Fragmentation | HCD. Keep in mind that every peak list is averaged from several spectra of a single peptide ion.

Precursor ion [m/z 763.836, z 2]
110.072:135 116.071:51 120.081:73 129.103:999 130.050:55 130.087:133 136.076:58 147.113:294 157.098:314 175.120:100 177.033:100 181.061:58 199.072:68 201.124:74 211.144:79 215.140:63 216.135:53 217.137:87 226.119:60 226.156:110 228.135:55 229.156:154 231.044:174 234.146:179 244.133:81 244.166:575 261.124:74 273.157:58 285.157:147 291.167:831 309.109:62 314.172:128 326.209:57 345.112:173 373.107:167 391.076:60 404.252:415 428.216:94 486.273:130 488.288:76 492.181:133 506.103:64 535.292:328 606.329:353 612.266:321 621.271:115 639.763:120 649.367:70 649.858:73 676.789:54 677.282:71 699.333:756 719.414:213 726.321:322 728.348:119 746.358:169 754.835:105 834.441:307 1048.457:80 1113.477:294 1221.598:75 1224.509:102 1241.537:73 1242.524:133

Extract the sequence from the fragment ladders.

The precursor at m/z 763.836, charge 2+, has a neutral mass of 1525.657 Da.

y series, read from the C-terminus, beginning at water plus a proton (19.018):
y1 147.113: +128.095 = K
y2 234.146: +87.033 = S
y3 291.167: +57.021 = G
y4 404.252: +113.085 = L/I
y5 535.292: +131.040 = M
y6 606.329: +71.037 = A
y7 719.414: +113.085 = L/I
y8 834.441: +115.027 = D
y9 1242.524: +408.083 = C(+305.07)
From the final y ion to the whole peptide (MH+): 284.14 = a gap consistent with F + H, or Q + R

From a start of one proton (1.007), the b ions read from the N-terminal end:
b 157.098: +156.091 = a gap consistent with R, or G + V
b 285.157: +128.059 = Q

That gives [gap 156.091]QC(+305.07)DLAMLGSK; these steps do not settle the rest. Read L as L or I.

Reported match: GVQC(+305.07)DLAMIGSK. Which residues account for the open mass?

156.091 Da is GV, whose residues add up to 156.090.
Peptide mass: 1525.657 Da (calculated).

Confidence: near certain
Fragment ions:
- a2, 129.103
- y1-NH3, 130.087
- y1, 147.113
- b2, 157.098
- y2-H2O, 216.135
- internal VQ, 228.135
- y2, 234.146
- y3-H2O, 273.157
- b3, 285.157
- y3, 291.167
- y4, 404.252
- y5, 535.292
- y6, 606.329
- y10-H2O²⁺, 676.789
- y10-NH3²⁺, 677.282
- y7, 719.414
- y11-H2O²⁺, 726.321
- p-H2O²⁺, 754.835
- y8, 834.441
- y9-H2O, 1224.509
- y9, 1242.524